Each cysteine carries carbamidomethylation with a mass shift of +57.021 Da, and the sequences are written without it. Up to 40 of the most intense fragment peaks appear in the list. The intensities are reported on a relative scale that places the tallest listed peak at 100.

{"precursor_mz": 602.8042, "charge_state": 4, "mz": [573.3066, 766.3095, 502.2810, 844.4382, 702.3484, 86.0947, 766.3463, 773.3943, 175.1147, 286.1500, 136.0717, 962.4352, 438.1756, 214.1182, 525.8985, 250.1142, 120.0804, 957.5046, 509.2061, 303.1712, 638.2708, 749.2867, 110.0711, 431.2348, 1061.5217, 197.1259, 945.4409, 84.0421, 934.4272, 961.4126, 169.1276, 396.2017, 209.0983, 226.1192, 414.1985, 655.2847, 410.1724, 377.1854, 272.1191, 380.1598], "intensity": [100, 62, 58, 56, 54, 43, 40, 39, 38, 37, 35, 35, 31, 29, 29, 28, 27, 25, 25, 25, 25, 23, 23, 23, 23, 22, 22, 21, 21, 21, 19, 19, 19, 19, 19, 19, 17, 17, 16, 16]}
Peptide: NADHAEQPVVNYLLAAEAAQQR
Posterior probability: 99%
Runners-up: nothing close
Modifications: none | Elemental formula: C103H162N32O35 | Calculated monoisotopic mass: 2407.1880 Da | Error: -0.1 ppm | Matched intensity: 61% | Source protein: Protein HemY (hemY, P0ACB9)
Ion assignments: 86.09 imm L/I | 110.07 imm H | 214.12 internal-VN | 226.12 internal-QP | 286.15 y2-17 | 414.20 y8-17^2 | 431.23 y3 | 438.18 b4 | 502.28 y4 | 509.21 b5 | 573.31 y5 | 702.35 y6 | 749.29 b7-17 | 766.31 b7 | 773.39 y7 | 844.44 y8 | 945.44 b18-17^2 | 957.50 y9 | 962.44 b9 | 1061.52 b10

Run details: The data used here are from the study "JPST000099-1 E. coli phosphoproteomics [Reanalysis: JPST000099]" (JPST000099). Material from Escherichia coli was analysed. The sample: extract: phosphopeptide enrichment. Digestion: trypsin. Instrument of acquisition: TripleTOF 5600.